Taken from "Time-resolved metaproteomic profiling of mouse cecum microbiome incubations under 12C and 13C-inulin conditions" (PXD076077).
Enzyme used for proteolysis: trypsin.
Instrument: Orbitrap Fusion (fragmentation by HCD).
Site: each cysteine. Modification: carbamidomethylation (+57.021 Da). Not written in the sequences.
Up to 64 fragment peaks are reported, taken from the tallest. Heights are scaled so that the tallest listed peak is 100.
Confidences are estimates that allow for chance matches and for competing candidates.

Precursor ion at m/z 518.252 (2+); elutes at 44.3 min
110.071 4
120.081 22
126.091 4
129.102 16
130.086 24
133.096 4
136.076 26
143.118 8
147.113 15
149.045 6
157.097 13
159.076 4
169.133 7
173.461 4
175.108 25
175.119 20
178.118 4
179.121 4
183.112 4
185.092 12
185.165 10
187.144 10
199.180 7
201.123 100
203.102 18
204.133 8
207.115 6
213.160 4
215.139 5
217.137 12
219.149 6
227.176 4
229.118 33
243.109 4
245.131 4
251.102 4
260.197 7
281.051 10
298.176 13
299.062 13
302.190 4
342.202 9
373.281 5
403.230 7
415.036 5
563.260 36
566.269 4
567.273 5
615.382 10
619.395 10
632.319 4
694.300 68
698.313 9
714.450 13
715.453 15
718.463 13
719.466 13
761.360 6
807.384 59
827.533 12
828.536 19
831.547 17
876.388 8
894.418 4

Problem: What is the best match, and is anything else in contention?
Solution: DIIMCLDR
Assignment confidence: 95%

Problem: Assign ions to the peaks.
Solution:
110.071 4 unknown
120.081 22 unknown
126.091 4 unknown
129.102 16 unknown
130.086 24 unknown
133.096 4 unknown
136.076 26 unknown
143.118 8 unknown
147.113 15 unknown
149.045 6 unknown
157.097 13 unknown
159.076 4 unknown
169.133 7 unknown
173.461 4 unknown
175.108 25 unknown
175.119 20 y1
178.118 4 unknown
179.121 4 unknown
183.112 4 unknown
185.092 12 unknown
185.165 10 unknown
187.144 10 unknown
199.180 7 unknown
201.123 100 a2
203.102 18 unknown
204.133 8 unknown
207.115 6 unknown
213.160 4 unknown
215.139 5 unknown
217.137 12 unknown
219.149 6 unknown
227.176 4 unknown
229.118 33 b2
243.109 4 unknown
245.131 4 unknown
251.102 4 unknown
260.197 7 unknown
281.051 10 unknown
298.176 13 unknown
299.062 13 unknown
302.190 4 unknown
342.202 9 b3
373.281 5 unknown
403.230 7 y3
415.036 5 unknown
563.260 36 y4
566.269 4 unknown
567.273 5 unknown
615.382 10 unknown
619.395 10 unknown
632.319 4 unknown
694.300 68 y5
698.313 9 unknown
714.450 13 unknown
715.453 15 unknown
718.463 13 unknown
719.466 13 unknown
761.360 6 unknown
807.384 59 y6
827.533 12 unknown
828.536 19 unknown
831.547 17 unknown
876.388 8 unknown
894.418 4 unknown

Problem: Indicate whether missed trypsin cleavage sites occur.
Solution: Missed cleavages: none.

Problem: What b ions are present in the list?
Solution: b2 and b3.

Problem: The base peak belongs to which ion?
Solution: m/z 201.123 = a2; the first 2 residues (DI), charge 1+, minus CO.